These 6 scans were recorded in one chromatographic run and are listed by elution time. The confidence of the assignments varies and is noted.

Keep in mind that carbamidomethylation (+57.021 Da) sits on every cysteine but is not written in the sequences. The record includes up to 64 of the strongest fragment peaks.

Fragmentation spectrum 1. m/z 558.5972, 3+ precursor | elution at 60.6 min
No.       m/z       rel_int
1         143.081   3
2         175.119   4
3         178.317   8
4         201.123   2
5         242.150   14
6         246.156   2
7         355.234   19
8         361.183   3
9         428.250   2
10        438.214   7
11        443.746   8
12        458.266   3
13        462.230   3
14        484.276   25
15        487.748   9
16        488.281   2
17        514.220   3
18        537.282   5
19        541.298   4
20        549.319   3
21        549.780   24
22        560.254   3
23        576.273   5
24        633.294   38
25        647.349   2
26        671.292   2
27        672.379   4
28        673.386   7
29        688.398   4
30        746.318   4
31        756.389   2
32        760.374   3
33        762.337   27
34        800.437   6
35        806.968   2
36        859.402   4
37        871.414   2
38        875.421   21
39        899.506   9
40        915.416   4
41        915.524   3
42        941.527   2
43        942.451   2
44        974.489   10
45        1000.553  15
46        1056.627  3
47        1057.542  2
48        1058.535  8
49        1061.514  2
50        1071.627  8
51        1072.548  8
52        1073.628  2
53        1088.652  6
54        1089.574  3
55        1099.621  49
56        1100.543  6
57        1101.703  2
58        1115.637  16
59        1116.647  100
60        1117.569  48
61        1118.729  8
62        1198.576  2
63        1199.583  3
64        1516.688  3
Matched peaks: 175.119 [y1], 514.220 [b9(2+)], 647.349 [y5], 671.292 [c6], 760.374 [z6], 915.416 [c8], 1061.514 [z9], 1198.576 [z10], 1199.583 [z10+H], 1516.688 [c13]
Assignment: MAQEHGMIEPFVER [probable]

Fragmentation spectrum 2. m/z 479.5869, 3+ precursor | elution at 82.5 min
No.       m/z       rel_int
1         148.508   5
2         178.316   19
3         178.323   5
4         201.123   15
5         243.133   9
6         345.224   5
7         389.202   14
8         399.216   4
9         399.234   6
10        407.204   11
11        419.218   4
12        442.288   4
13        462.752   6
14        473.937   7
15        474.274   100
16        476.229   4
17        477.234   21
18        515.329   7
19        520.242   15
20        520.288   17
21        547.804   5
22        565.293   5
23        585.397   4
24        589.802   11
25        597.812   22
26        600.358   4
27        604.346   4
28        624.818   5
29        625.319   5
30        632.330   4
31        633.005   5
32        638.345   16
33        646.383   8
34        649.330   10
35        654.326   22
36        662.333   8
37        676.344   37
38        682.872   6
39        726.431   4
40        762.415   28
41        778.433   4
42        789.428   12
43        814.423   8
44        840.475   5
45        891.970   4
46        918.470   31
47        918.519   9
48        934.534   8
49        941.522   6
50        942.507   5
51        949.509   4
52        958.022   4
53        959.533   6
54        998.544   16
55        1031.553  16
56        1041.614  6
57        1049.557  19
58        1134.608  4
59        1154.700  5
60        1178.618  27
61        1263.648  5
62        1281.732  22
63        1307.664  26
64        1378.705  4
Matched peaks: 243.133 [b2], 389.202 [c3], 399.234 [int RLE], 407.204 [z3], 520.242 [c4], 520.288 [z4], 589.802 [z9(2+)], 597.812 [y9(2+)], 649.330 [z5], 662.333 [y10(2+)], 676.344 [c5], 762.415 [z6], 778.433 [y6], 789.428 [c6], 918.470 [c7], 918.519 [z7], 934.534 [y7], 1031.553 [c8], 1049.557 [z8], 1178.618 [c9], 1307.664 [c10]
Assignment: IEEMRLELFEK [uncertain]; alternatively IEEMRIELFEK [uncertain]
Mass alone cannot separate the I and L versions.

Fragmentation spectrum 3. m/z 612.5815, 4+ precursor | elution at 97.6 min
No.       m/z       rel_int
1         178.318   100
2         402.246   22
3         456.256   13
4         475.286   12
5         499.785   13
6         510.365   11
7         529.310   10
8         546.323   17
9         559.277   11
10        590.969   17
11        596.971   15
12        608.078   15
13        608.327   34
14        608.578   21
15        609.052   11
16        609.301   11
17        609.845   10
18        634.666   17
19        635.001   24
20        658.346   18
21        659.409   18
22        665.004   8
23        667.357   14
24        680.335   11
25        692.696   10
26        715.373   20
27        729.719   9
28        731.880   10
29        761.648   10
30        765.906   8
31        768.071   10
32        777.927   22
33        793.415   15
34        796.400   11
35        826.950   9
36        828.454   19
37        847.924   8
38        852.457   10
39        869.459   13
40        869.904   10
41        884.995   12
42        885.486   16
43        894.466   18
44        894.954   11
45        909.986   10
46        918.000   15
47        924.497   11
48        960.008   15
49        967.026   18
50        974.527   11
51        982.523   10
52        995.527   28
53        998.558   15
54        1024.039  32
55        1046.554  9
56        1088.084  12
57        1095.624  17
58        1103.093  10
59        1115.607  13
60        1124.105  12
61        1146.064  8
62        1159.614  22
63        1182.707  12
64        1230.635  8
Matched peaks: 402.246 [c4], 475.286 [y4], 546.323 [y5], 559.277 [b15(3+)], 596.971 [b16(3+)], 608.078 [precursor-H2O(4+)], 608.327 [precursor-NH3(4+)], 608.578 [precursor-NH3(4+)+i], 609.845 [c11(2+)], 634.666 [b17(3+)], 635.001 [b17(3+)+i], 658.346 [b18(3+)], 659.409 [y6], 667.357 [c12(2+)], 680.335 [c6], 729.719 [b20(3+)], 731.880 [c13(2+)], 777.927 [z14(2+)], 793.415 [c7], 796.400 [c14(2+)], 828.454 [z15(2+)], 884.995 [z16(2+)], 894.466 [c8], 894.954 [b16(2+)], 960.008 [c17(2+)], 974.527 [y17(2+)], 995.527 [c18(2+)], 1024.039 [z18(2+)], 1088.084 [z19(2+)], 1115.607 [z10], 1159.614 [c21(2+)], 1230.635 [z11]
Assignment: QGAKDYLTKPVDEETLIATLNK [secure]
Probable co-eluting peptide: LLIGIGEPLSGR, 2+, precursor 612.87. Ions: 510.365 [b5], 529.310 [y5], 715.373 [y7], 998.558 [y10]

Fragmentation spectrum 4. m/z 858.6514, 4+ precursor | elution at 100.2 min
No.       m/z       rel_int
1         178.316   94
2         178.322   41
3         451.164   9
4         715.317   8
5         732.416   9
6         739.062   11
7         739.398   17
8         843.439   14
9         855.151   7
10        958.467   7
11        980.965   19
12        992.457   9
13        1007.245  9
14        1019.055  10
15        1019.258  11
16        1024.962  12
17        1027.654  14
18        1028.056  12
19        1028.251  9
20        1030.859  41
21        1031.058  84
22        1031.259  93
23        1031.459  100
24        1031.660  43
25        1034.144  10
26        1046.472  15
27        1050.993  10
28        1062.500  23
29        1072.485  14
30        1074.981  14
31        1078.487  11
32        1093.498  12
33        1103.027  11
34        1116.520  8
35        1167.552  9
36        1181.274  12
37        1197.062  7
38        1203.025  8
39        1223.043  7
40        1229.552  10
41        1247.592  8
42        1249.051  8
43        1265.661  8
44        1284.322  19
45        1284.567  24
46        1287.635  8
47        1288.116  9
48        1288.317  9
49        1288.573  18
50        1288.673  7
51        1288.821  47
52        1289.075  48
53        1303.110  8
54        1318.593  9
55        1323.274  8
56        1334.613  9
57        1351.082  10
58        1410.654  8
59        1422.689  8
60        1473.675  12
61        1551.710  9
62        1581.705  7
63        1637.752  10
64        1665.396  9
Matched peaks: 732.416 [z6], 1034.144 [z27(3+)], 1072.485 [z28(3+)], 1093.498 [c20(2+)], 1167.552 [y20(2+)], 1229.552 [c11], 1247.592 [z10], 1303.110 [y23(2+)], 1351.082 [c24(2+)], 1473.675 [c13], 1637.752 [c29(2+)]
Assignment: TVDHMKDEAANFPDPADRASQEEEFALELR [probable]

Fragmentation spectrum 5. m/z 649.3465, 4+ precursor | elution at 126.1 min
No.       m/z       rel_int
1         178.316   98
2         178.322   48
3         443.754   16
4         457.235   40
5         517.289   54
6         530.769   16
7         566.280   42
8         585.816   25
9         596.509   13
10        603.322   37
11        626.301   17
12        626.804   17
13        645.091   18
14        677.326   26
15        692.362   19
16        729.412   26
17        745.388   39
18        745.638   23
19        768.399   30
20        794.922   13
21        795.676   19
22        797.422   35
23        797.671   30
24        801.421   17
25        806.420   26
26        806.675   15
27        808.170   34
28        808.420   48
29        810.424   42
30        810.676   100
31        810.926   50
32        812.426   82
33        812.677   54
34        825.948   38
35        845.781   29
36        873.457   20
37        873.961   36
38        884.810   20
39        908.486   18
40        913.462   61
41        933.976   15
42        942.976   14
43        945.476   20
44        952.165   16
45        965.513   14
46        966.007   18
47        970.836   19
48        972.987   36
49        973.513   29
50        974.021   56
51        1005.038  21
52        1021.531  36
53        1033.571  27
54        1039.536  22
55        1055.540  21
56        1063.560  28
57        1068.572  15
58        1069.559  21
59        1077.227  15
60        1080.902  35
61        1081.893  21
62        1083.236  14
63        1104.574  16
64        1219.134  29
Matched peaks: 457.235 [y4-NH3], 585.816 [z11(2+)], 645.091 [precursor-NH3(4+)], 729.412 [c7], 768.399 [z14(2+)], 808.420 [b15-H2O(2+)], 825.948 [c15(2+)], 933.976 [z17(2+)], 945.476 [z9], 1005.038 [c19(2+)], 1069.559 [c20(2+)], 1104.574 [z20(2+)], 1219.134 [c23(2+)]
Assignment: LAADVLEM(+15.99)IAEHVKPGVTTEALDR [probable]

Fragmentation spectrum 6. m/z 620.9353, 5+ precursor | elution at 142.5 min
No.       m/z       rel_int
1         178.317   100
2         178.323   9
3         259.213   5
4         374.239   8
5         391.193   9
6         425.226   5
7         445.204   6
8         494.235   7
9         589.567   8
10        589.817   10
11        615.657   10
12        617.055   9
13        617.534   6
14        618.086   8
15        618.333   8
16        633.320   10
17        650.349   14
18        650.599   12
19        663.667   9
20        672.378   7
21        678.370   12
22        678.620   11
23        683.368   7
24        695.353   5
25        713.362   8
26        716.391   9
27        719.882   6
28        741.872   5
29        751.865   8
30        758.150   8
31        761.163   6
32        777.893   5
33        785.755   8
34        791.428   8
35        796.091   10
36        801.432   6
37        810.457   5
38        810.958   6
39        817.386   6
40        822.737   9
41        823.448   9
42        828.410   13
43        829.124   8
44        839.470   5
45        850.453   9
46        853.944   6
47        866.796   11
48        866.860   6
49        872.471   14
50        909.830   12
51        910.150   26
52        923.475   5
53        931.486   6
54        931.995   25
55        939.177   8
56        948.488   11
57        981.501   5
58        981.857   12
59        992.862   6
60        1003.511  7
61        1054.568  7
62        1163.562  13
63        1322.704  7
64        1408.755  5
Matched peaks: 259.213 [c2], 374.239 [c3], 391.193 [y3], 617.534 [precursor-NH3(5+)], 633.320 [y5], 683.368 [c18(3+)], 713.362 [z12(2+)], 716.391 [c6], 741.872 [z13(2+)], 785.755 [b21(3+)], 791.428 [c21(3+)], 796.091 [z21(3+)], 801.432 [y21(3+)], 810.457 [c14(2+)], 810.958 [c14(2+)+i], 823.448 [b22(3+)], 829.124 [c22(3+)], 909.830 [c24(3+)], 910.150 [z24(3+)], 923.475 [b8-NH3], 948.488 [z25(3+)], 981.857 [c26(3+)], 1054.568 [z9], 1322.704 [c11]
Assignment: IKDQVDQLEHVILAGFSHQPVIELSER [probable]

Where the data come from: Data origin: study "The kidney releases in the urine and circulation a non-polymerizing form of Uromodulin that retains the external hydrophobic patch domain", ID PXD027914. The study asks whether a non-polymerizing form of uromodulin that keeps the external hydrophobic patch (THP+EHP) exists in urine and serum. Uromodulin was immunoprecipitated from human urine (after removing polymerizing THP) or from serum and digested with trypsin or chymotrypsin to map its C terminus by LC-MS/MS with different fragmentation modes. Immunoprecipitation with anti-THP+EHP antibody; urea denaturation, TCEP reduction, chloroacetamide alkylation, PNGase F deglycosylation, trypsin/LysC or chymotrypsin digestion, C18 cleanup; Orbitrap Fusion Lumos (CID or EThcD) or Exploris 480 with FAIMS. Experimental condition: organism: Homo sapiens; method: Orbitrap Fusion Lumos, trypsin digest, EThcD. The peptides come from proteins digested with trypsin. Frag. method: EThcD.